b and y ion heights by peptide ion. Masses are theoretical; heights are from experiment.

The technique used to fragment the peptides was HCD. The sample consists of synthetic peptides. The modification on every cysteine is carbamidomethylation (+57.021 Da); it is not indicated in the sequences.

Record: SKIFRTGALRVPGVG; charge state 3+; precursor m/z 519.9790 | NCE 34
926.542 ... 0.02 [y10]
825.494 ... 0.01 [y9]
741.949 ... 0.03 [b14++]
735.949 ... 0.02 [y14++]
697.436 ... 0.01 [y7]
692.415 ... 0.25 [b13++]
671.901 ... 1.00 [y13++]
663.904 ... 0.01 [b12++]
615.359 ... 0.33 [y12++]
565.843 ... 0.02 [b10++]
541.825 ... 0.02 [y11++]
428.250 ... 0.01 [y5]
329.218 ... 0.03 [b3]
329.182 ... 0.02 [y4]
216.134 ... 0.08 [b2]
175.108 ... 0.02 [y2]

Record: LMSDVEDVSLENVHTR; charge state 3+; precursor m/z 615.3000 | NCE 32
1298.634 ... 0.22 [y11]
1169.591 ... 0.28 [y10]
1054.564 ... 0.20 [y9]
955.496 ... 1.00 [y8]
868.464 ... 0.23 [y7]
865.904 ... 0.06 [y15++]
800.384 ... 0.29 [y14++]
790.329 ... 0.04 [b7]
756.868 ... 0.06 [y13++]
755.379 ... 0.46 [y6]
699.355 ... 0.14 [y12++]
675.302 ... 0.04 [b6]
649.820 ... 0.17 [y11++]
626.337 ... 0.37 [y5]
585.299 ... 0.11 [y10++]
527.786 ... 0.09 [y9++]
512.294 ... 0.13 [y4]
413.226 ... 0.33 [y3]
332.164 ... 0.05 [b3]
276.167 ... 0.16 [y2]
245.132 ... 0.27 [b2]
175.119 ... 0.25 [y1]

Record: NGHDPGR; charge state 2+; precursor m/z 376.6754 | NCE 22
638.300 ... 0.02 [y6]
581.279 ... 0.09 [y5]
578.232 ... 0.01 [b6]
444.220 ... 0.26 [y4]
424.158 ... 0.43 [b4]
329.193 ... 1.00 [y3]
319.654 ... 0.34 [y6++]
309.131 ... 0.12 [b3]
291.143 ... 0.95 [y5++]
232.140 ... 0.01 [y2]
175.119 ... 0.04 [y1]
172.072 ... 0.04 [b2]

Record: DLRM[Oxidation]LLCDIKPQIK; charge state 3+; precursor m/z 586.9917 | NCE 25
1274.660 ... 0.02 [b10]
1146.565 ... 0.26 [b9]
1033.480 ... 0.61 [b8]
1001.545 ... 0.32 [y8]
918.454 ... 0.11 [b7]
841.514 ... 0.31 [y7]
806.931 ... 0.45 [b13++]
765.928 ... 0.05 [y12++]
758.423 ... 0.42 [b6]
750.389 ... 0.27 [b12++]
726.487 ... 0.16 [y6]
687.878 ... 0.06 [y11++]
686.360 ... 0.02 [b11++]
645.339 ... 0.47 [b5]
637.833 ... 0.02 [b10++]
614.360 ... 0.02 [y10++]
613.403 ... 0.45 [y5]
573.786 ... 0.03 [b9++]
557.818 ... 0.12 [y9++]
532.255 ... 0.08 [b4]
517.244 ... 0.26 [b8++]
501.276 ... 0.31 [y8++]
485.308 ... 0.96 [y4]
459.730 ... 0.10 [b7++]
421.261 ... 0.09 [y7++]
385.219 ... 0.04 [b3]
379.715 ... 0.16 [b6++]
363.747 ... 1.00 [y6++]
323.173 ... 0.10 [b5++]
307.205 ... 0.07 [y5++]
266.631 ... 0.03 [b4++]
260.197 ... 0.12 [y2]
229.118 ... 0.03 [b2]
147.113 ... 0.36 [y1]

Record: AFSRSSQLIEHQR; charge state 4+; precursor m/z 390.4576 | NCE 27
795.447 ... 0.09 [y6]
764.369 ... 0.04 [b7]
682.363 ... 0.45 [y5]
569.279 ... 0.98 [y4]
549.289 ... 0.04 [y9++]
496.595 ... 0.54 [y12+++]
462.246 ... 0.04 [b4]
462.237 ... 0.04 [b12+++]
447.573 ... 1.00 [y11+++]
440.236 ... 0.59 [y3]
398.227 ... 0.15 [y6++]
341.685 ... 0.11 [y5++]
303.178 ... 0.17 [y2]
220.622 ... 0.19 [y3++]
219.113 ... 0.08 [b2]
175.119 ... 0.31 [y1]

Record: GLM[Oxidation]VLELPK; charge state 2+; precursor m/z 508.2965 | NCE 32
845.480 ... 0.44 [y7]
772.427 ... 0.01 [b7]
698.445 ... 0.65 [y6]
659.343 ... 0.03 [b6]
599.376 ... 0.59 [y5]
530.301 ... 0.02 [b5]
486.292 ... 0.23 [y4]
479.786 ... 0.04 [y8++]
423.244 ... 0.21 [y7++]
417.217 ... 0.07 [b4]
357.250 ... 0.27 [y3]
318.148 ... 0.42 [b3]
300.192 ... 0.01 [y5++]
244.166 ... 1.00 [y2]
171.113 ... 0.35 [b2]
147.113 ... 0.12 [y1]

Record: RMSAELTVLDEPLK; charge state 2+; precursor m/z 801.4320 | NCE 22
1455.751 ... 0.16 [b13]
1245.614 ... 0.52 [b11]
1116.572 ... 1.00 [b10]
1001.545 ... 0.06 [b9]
888.461 ... 0.13 [b8]
728.379 ... 0.09 [b13++]
714.403 ... 0.09 [y6]
575.261 ... 0.07 [b5]
486.292 ... 0.97 [y4]
357.250 ... 0.50 [y3]
147.113 ... 0.15 [y1]